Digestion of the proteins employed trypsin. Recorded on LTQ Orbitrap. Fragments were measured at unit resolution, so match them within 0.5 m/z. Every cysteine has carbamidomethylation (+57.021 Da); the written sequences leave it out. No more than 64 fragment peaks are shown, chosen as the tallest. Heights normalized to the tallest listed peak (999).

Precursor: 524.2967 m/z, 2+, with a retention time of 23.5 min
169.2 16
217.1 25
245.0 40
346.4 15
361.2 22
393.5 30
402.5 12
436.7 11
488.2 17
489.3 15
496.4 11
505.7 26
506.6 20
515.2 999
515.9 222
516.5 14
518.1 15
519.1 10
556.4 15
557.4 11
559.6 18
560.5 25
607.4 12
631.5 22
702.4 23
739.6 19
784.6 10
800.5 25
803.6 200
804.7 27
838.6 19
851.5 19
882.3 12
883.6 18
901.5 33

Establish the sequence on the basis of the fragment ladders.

The 2+ precursor ion, m/z 524.2967, has neutral mass 1046.579 Da.

The y ladder begins at 19.018 (water plus a proton) and is read from the C-terminus:
y? 361.2: +342.2 = a gap that fits R + W (order open)
y? 560.5: +199.3 = a gap that fits A + K/Q (order open)
y? 631.5: +71.0 = A
y? 702.4: +70.9 = A
y? 803.6: +101.2 = T
Between the last y ion and the whole peptide (MH+): 244.0 = a gap that fits D + E, or F + P, or L/I + M, or M(+15.99) + P (order open)

The b series goes from the N-terminus, and its starting value is a proton (1.007):
b2 245.0: +244.0 = a gap that fits D + E, or F + P, or L/I + M, or M(+15.99) + P (order open)
b? 800.5: +555.5 = residues left unassigned
b? 901.5: +101.0 = T
Difference between MH+ less water and the last b ion: 128.1 = K/Q

From b 800.5, y 361.2 and the neutral mass: 113.1 = L/I

Result: {244.0}TAA{199.3}LT(K/Q), incomplete where a mass is shown. Any L could be I.

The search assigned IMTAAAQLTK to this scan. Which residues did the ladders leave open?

IM weighs 244.125, for the gap of 244.0.
AQ weighs 199.096, for the gap of 199.3.
The peptide's calculated mass is 1046.579 Da.

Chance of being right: 99%
Identified fragments: 217.1 (a2) | 245.0 (b2) | 361.2 (y3) | 393.5 (y8-H2O(2+)) | 515.2 (p-H2O(2+)) | 560.5 (y5) | 631.5 (y6) | 702.4 (y7) | 800.5 (b8) | 803.6 (y8) | 804.7 (y8+i) | 901.5 (b9)